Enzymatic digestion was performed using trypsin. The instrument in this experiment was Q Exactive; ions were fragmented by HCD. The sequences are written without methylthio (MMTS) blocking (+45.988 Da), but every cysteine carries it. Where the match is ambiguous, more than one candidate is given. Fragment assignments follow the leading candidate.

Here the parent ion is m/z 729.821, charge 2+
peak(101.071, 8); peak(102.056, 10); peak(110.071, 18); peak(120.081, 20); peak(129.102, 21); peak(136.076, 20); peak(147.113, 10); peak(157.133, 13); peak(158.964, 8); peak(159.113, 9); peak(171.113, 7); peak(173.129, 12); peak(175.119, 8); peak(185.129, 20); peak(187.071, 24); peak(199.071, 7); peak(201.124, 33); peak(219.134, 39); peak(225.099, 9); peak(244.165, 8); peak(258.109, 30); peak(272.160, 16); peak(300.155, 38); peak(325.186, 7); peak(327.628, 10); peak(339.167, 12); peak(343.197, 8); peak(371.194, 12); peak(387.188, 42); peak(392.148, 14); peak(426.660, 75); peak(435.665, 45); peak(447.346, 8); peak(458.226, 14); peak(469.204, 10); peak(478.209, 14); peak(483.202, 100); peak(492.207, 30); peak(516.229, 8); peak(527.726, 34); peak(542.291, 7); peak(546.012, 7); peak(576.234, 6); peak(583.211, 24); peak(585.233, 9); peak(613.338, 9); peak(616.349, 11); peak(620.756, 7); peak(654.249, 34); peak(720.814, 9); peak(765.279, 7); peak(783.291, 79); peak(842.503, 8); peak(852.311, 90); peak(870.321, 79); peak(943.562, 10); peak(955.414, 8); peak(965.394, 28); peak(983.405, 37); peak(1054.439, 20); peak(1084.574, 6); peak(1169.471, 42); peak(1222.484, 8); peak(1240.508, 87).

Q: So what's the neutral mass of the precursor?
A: Take the m/z, subtract 1.00728, multiply what remains by 2, and you get 1457.627 Da.

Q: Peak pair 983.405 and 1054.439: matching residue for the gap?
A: Measured gap 71.034 versus residue mass 71.037: a match to alanine (A).

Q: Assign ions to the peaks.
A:
219.134	y(2) +LS
225.099	b(2) +HS
583.211	b(5) +DNE
654.249	b(6) +A
783.291	b(7) +E
392.148	b(7) 2+
870.321	b(8) +S
435.665	b(8) 2+
983.405	b(9) +I
492.207	b(9) 2+
1054.439	b(10) +A
527.726	b(10) 2+
1169.471	b(11) +D
585.233	b(11) 2+
1240.508	b(12) +A
620.756	b(12) 2+
201.124	y(2)-H2O
272.160	y(3)-H2O
387.188	y(4)-H2O
458.226	y(5)-H2O
765.279	b(7)-H2O
852.311	b(8)-H2O
426.660	b(8)-H2O 2+
965.394	b(9)-H2O
483.202	b(9)-H2O 2+
576.234	b(11)-H2O 2+
955.414	a(9)
720.814	parent-H2O 2+
157.133	internal IA-CO
185.129	internal IA
187.071	internal AD
258.109	internal ADA
300.155	internal IAD
371.194	internal IADA
102.056	imm. E
110.071	imm. H

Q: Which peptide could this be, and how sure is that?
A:
  HSDNEAESIADALS (prob. 0.99)

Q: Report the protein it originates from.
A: PHD finger protein 3 (PHF3, Q92576), residues 1147 to 1160.

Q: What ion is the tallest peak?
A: The peak at m/z 483.202 is assigned to b(9)-H2O 2+, which represents the first 9 residues (HSDNEAESI), charge 2+ after loss of water.

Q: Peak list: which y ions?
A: y2.